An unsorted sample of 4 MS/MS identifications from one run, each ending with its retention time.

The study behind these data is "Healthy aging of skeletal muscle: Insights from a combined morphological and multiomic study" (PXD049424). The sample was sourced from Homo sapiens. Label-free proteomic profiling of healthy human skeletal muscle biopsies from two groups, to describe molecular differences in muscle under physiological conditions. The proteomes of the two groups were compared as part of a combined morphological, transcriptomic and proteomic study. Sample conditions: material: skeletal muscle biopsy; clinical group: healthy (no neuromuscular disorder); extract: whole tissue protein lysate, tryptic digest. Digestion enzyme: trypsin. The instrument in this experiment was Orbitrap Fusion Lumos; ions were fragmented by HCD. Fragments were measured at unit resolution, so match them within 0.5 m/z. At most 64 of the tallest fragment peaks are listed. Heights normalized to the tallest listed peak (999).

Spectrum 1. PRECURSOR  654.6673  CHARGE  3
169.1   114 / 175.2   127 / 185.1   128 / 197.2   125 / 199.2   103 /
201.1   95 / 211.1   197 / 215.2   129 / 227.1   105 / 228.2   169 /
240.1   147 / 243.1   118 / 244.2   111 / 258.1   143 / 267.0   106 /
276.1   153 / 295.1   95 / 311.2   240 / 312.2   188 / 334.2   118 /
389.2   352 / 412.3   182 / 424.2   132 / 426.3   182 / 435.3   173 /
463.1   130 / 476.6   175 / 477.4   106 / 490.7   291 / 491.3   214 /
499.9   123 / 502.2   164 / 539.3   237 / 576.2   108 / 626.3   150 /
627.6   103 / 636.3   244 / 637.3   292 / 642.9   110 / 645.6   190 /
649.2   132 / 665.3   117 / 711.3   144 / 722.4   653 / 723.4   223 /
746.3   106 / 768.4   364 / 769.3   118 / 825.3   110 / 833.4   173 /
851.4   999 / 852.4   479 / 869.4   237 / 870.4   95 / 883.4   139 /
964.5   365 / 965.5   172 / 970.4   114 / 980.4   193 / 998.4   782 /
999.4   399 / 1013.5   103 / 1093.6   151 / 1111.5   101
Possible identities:
* ARPVDDGGTEIEGYILEK (confidence 0.99)
What each peak is: y7+ (851.4) | b10+ (998.4) | y6+ (722.4) | y7+ isotope (852.4) | b10+ isotope (999.4) | y8+ (964.5) | b8+ (768.4) | y3+ (389.2) | b6-NH3+ (637.3) | b6-H2O+ (636.3) | b5+ (539.3) | b9+ (869.4) | y6+ isotope (723.4) | b2-NH3+ (211.1) | b10-H2O+ (980.4) | y7++ or b9-H2O++ (426.3) | b9++ (435.3) | y7-H2O+ (833.4) | y8+ isotope (965.5) | b2+ (228.2) | y4+ (502.2) | y2+ (276.1) | y9+ (1093.6) | y11++ or a6+ (626.3) | b7+ (711.3) | y2-H2O+ (258.1) | b4+ (424.2) | b13++ (649.2) | b10++ (499.9) | b8+ isotope (769.3) | y5+ (665.3) | b11+ (1111.5) | b9+ isotope (870.4)
RT (min): 48.5

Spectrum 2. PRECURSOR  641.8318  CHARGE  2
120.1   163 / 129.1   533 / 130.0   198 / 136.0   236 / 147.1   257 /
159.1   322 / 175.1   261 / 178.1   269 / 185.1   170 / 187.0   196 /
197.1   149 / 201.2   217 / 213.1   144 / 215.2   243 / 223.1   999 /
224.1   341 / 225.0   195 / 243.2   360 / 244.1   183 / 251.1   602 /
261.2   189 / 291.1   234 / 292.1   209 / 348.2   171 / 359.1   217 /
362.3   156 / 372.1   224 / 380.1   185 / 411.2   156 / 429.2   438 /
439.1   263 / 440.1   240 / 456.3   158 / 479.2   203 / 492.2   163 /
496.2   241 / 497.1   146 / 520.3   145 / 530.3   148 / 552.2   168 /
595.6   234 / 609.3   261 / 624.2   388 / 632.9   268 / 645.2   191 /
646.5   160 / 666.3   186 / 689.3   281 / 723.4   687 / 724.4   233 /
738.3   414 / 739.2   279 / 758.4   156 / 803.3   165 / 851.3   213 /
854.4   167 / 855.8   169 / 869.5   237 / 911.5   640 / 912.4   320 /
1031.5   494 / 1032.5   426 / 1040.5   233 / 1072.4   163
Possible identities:
* [+27.9949]-TLEGMGAVHALR (confidence 0.85)
* something else (confidence 0.15)
What each peak is: y7+ (723.4) | y9+ (911.5) | b4+ (429.2) | b2+ (243.2) | y9+ isotope (912.4) | parent-H2O++ (632.9) | y1+ (175.1) | a2+ (215.2) | y4+ (496.2) | y10+ (1040.5) | y7+ isotope (724.4) | b3+ (372.1) | y3+ (359.1) | y4-NH3+ (479.2) | b1+ (130.0) | y6+ (666.3) | y8+ (854.4) | y9++ (456.3) | b4-H2O+ (411.2) | y7++ (362.3)
RT (min): 48.8

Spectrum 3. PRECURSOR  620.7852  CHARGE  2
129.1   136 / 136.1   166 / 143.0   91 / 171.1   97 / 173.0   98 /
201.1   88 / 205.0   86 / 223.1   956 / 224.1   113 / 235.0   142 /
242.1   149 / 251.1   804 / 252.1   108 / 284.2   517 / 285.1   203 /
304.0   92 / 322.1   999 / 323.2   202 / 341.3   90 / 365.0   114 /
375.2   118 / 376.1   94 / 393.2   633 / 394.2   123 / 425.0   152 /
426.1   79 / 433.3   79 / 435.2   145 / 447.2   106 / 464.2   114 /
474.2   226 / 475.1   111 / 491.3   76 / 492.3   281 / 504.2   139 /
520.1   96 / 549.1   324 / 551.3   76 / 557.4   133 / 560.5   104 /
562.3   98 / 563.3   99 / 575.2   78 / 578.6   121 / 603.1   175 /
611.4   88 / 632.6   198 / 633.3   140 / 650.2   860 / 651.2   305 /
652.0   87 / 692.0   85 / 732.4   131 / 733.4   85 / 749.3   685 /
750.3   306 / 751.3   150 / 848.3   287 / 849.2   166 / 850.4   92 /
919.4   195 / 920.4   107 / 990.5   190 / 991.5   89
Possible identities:
* SYAAVVTNC[+47.9847]HK (confidence 0.90)
What each peak is: b3+ (322.1) | a2+ (223.1) | y5+ (650.2) | b2+ (251.1) | y6+ (749.3) | b4+ (393.2) | y2+ (284.2) | y4+ (549.1) | y6+ isotope (750.3) | y5+ isotope (651.2) | y7+ (848.3) | b5+ (492.3) | b5-H2O+ (474.2) | y8+ (919.4) | y9+ (990.5) | y7+ isotope (849.2) | immonium Y (136.1) | y3+ (435.2) | y5-NH3+ (633.3) | y1-H2O+ (129.1) | b4+ isotope (394.2) | b4-H2O+ (375.2) | y8+ isotope (920.4) | y9+ isotope (991.5)
RT (min): 13.5

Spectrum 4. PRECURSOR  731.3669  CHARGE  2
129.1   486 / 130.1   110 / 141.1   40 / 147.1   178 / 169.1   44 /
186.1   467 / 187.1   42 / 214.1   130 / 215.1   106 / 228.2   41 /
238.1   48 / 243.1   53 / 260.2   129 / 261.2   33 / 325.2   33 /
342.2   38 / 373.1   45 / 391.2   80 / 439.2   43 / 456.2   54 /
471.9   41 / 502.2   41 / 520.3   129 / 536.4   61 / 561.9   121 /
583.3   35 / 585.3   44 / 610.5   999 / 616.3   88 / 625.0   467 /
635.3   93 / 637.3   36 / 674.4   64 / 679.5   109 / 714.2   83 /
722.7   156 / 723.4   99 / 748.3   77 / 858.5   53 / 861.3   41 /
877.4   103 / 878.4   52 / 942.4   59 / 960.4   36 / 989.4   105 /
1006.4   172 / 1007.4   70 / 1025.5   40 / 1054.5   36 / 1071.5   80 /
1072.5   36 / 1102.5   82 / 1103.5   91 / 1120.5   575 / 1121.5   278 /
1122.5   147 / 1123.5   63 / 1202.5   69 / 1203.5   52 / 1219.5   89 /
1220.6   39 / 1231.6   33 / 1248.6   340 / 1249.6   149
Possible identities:
* NVKNEEIDEMIK (confidence 0.99)
What each peak is: y9+ (1120.5) | y1-H2O+ (129.1) | y10++ (625.0) | a2+ (186.1) | y10+ (1248.6) | y9+ isotope (1121.5) | y1+ (147.1) | y8+ (1006.4) | y10+ isotope (1249.6) | b2+ (214.1) | y2+ (260.2) | y4+ (520.3) | y8-NH3+ (989.4) | y7+ (877.4) | y5+ (635.3) | y9-NH3+ (1103.5) | b6+ (714.2) | y9-H2O+ (1102.5) | b9+ (1071.5) | y3+ (391.2) | y6+ (748.3) | y8+ isotope (1007.4) | b10+ (1202.5) | y11++ (674.4) | b8+ (942.4) | b4+ (456.2) | y2-NH3+ (243.1) | b10+ isotope (1203.5) | y7+ isotope (878.4) | y3-H2O+ (373.1) | b5+ (585.3) | y4-H2O+ (502.2) | b3+ (342.2) | b9-NH3+ (1054.5) | b9+ isotope (1072.5) | y10-NH3+ (1231.6) | b3-NH3+ (325.2)
RT (min): 33.5